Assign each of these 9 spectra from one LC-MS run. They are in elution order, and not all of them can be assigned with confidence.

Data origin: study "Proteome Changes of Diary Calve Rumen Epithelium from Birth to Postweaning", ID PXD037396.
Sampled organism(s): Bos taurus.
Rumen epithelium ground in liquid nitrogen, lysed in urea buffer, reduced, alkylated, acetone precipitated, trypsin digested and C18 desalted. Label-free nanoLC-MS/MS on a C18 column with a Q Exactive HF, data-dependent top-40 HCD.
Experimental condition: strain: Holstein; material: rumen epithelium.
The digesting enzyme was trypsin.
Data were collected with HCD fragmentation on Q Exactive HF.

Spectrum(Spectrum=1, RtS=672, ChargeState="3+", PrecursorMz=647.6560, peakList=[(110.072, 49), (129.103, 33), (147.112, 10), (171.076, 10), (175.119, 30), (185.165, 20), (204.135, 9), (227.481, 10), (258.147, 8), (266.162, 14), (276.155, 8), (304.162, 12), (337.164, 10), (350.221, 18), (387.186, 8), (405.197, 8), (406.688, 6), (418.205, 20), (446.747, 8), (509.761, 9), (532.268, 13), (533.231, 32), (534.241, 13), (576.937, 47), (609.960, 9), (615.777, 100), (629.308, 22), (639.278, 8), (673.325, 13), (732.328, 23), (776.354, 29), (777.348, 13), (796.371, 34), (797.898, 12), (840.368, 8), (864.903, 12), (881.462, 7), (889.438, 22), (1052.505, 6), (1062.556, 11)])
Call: IVHKGDEC(cam)ILKDN(deam)NER (prob. 0.80); IVHKGDEC(cam)ILKDNN(deam)ER (prob. 0.15)
The site of the modification is ambiguous.
From protein: Desmoplakin (DSP, E1BKT9)
Observed mass: 1939.946 Da
Assigned peaks, assuming the first:
ion	m/z
Imm-H	110.07
y(1)	175.12
a(2)	185.17
int HK	266.16
y(2)	304.16
b(3)	350.22
y(3)	418.21
y(4)	533.23
y(14)+++	576.94
y(15)+++	609.96
y(12)++	732.33
y(6)	776.35
y(13)++	796.37
y(14)++	864.90
y(7)	889.44

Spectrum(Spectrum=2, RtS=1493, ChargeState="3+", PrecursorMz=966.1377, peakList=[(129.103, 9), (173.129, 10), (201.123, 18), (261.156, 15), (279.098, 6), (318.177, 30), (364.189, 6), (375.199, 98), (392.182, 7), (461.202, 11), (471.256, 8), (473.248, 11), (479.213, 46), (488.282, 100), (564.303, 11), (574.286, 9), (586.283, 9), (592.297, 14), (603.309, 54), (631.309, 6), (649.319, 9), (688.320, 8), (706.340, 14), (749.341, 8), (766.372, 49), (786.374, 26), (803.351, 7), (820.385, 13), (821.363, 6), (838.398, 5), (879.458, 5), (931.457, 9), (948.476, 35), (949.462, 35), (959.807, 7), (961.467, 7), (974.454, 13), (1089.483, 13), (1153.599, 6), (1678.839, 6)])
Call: EGATLEGERPLPVEAEKN(deam)STPSEPGSGR picked at isotope +1 (prob. 0.60)
Observed mass: 2895.391 Da (M+1 peak)
Assigned peaks:
ion	m/z
y(5)	473.25
y(10)-NH3++	479.21
y(8)	786.37
p-H2O+++	959.81
b(18)++	961.47
y(10)	974.45
y(11)	1089.48
b(11)	1153.60
b(16)	1678.84

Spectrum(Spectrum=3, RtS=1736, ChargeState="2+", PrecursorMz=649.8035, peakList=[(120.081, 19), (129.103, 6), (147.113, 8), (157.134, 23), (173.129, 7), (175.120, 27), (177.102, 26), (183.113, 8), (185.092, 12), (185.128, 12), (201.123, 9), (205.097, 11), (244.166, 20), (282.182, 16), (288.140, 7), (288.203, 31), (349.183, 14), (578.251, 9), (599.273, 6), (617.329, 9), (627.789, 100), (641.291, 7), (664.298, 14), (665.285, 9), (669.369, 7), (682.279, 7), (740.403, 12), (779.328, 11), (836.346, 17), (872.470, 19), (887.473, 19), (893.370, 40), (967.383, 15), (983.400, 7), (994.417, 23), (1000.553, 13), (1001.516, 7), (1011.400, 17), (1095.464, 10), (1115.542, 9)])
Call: TPAQFDAEELR + a sodium ion in place of a proton (+21.982 Da) (site open) (prob. 0.35)
Observed mass: 1297.592 Da
Assigned peaks:
ion	m/z
Imm-F	120.08
y(1)	175.12
y(2)	288.20
y(10)++	599.27
y(5)	617.33
p-NH3++	641.29
b(6)	682.28
b(9)	1011.40

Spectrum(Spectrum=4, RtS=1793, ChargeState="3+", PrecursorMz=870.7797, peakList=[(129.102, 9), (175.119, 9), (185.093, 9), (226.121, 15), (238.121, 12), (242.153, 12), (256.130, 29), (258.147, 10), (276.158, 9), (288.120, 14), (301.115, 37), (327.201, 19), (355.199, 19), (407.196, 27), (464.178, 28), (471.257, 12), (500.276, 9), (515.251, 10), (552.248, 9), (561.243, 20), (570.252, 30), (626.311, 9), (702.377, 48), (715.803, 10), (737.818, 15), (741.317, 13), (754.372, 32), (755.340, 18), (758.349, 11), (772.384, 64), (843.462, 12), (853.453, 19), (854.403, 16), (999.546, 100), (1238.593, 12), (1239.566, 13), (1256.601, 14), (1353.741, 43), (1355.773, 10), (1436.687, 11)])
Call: QNEKEEPQSSVPSAVPSLPAGSGVSK picked at isotope +1 (prob. 0.55)
Observed mass: 2609.317 Da (M+1 peak)
Assigned peaks:
ion	m/z
y(1)-H2O	129.10
int PSA	256.13
int SAV	258.15
int VPSA	355.20
y(11)++	500.28
b(10)-H2O++	570.25
y(8)	702.38
b(16)++	854.40
y(11)	999.55
y(15)	1353.74

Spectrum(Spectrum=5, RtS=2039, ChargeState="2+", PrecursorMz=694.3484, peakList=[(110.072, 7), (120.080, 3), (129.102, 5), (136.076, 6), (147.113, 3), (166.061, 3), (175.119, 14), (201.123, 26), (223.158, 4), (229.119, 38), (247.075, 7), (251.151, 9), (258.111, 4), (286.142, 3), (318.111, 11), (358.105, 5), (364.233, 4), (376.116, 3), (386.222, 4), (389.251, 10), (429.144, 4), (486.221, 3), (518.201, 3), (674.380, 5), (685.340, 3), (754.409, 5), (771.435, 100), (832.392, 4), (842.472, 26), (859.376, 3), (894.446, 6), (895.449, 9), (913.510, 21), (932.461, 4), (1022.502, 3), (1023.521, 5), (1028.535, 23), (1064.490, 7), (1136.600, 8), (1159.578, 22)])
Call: VEMDAAPAVDLTR (prob. 0.99)
Calculated mass: 1386.6813 Da
Mass error: +0.7 ppm
From protein: KRT15 protein (KRT15, Q17QL7)
Observed mass: 1386.682 Da
Assigned peaks:
ion	m/z
y(1)	175.12
a(2)	201.12
b(2)	229.12
int MD	247.08
int DAA	258.11
int AVD	286.14
int MDA	318.11
int EMD-H2O	358.11
int EMD	376.12
y(7)++	386.22
y(3)	389.25
y(6)	674.38
p-H2O++	685.34
y(7)-NH3	754.41
y(7)	771.44
y(8)	842.47
y(9)	913.51
y(10)	1028.54
y(11)	1159.58

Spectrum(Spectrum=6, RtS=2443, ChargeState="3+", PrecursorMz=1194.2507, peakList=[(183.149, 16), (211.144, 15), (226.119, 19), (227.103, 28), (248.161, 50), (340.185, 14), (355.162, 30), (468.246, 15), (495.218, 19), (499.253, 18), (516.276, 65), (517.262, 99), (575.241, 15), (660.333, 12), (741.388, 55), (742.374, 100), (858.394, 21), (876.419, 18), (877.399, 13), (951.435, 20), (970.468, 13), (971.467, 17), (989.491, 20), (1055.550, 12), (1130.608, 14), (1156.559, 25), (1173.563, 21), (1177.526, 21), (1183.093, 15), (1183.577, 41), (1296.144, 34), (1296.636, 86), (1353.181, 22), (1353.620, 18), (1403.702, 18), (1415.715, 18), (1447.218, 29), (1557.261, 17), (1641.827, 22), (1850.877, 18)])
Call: IPEQGYSTLPEPC(cam)PVRDPEPVYTNVPQPGN(deam)TK (prob. 0.65)
Observed mass: 3579.730 Da
Assigned peaks:
ion	m/z
a(2)	183.15
b(2)	211.14
int PQ	226.12
int PE	227.10
y(2)	248.16
b(3)	340.19
int PEQ	355.16
b(4)	468.25
int PQPGN(deam)	495.22
y(5)-H2O	499.25
y(5)	517.26
y(7)	742.37
b(8)-H2O	858.39
b(8)	876.42
b(17)++	970.47
b(9)-H2O	971.47
b(9)	989.49
y(31)+++	1156.56
y(21)++	1183.58
y(23)++	1296.64
y(24)++	1353.18
y(25)++	1403.70
y(13)	1415.72
y(26)++	1447.22
y(28)++	1557.26
y(15)	1641.83

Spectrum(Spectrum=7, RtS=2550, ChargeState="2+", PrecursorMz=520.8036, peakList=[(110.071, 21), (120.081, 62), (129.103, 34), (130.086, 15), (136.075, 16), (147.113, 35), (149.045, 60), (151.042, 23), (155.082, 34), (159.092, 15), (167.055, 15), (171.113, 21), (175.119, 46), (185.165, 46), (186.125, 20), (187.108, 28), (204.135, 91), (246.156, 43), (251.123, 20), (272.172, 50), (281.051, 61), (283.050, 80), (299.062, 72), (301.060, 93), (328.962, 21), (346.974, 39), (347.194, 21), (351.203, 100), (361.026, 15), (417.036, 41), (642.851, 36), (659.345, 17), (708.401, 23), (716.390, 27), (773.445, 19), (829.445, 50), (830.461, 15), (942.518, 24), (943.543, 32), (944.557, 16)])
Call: PGLAELIAEK (prob. 0.80)
Observed mass: 1039.593 Da
Assigned peaks:
ion	m/z
y(1)-H2O	129.10
y(1)-NH3	130.09
y(1)	147.11
b(2)	155.08
y(3)	347.19
y(7)	773.45
y(9)	943.54

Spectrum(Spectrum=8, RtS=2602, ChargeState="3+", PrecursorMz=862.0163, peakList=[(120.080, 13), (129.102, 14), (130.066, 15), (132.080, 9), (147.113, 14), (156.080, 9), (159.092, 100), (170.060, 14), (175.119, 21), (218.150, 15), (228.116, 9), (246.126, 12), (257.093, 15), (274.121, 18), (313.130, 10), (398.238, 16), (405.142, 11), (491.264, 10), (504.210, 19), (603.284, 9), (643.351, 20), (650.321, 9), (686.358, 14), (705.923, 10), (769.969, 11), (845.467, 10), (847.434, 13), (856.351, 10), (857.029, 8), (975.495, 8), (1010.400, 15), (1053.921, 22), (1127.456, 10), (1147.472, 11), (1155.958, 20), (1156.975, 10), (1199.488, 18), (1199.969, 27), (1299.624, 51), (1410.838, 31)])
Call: WSGFSGGAIEC(cam)ETAENTEEC(cam)IAK, carrying a calcium ion in place of two protons (+37.947 Da) at an undetermined site (prob. 0.40)
Observed mass: 2583.027 Da
Assigned peaks:
ion	m/z
Imm-F	120.08
y(1)-H2O	129.10
y(1)	147.11
Imm-W	159.09
y(2)	218.15
a(2)	246.13
b(2)	274.12
b(3)-H2O	313.13
y(4)	491.26
y(5)-NH3	603.28
p-NH3+++	856.35
y(18)++	1010.40
y(19)++	1053.92
y(20)++	1127.46
y(10)-NH3	1147.47
y(21)++	1155.96
y(22)++	1199.49

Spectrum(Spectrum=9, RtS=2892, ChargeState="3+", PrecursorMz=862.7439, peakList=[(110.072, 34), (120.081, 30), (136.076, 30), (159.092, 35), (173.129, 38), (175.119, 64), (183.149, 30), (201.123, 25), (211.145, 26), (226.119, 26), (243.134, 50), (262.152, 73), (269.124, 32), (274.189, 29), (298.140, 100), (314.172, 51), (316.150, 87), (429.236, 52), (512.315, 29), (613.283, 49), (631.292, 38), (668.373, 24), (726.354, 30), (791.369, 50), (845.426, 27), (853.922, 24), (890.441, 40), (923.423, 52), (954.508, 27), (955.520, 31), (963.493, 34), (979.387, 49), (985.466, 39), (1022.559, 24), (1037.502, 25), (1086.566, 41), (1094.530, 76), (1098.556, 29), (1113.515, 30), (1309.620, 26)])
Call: HHVMNDMNPGNLQLFINAYN(deam)SR (prob. 0.50); HHVMNDMNPGNLQLFIN(deam)AYNSR (prob. 0.05)
The site of the modification is ambiguous.
Observed mass: 2585.210 Da
Assigned peaks, assuming the first:
ion	m/z
Imm-H	110.07
Imm-F	120.08
Imm-Y	136.08
y(1)	175.12
y(2)	262.15
int NPG	269.12
b(8)	979.39
y(8)	985.47
y(9)	1098.56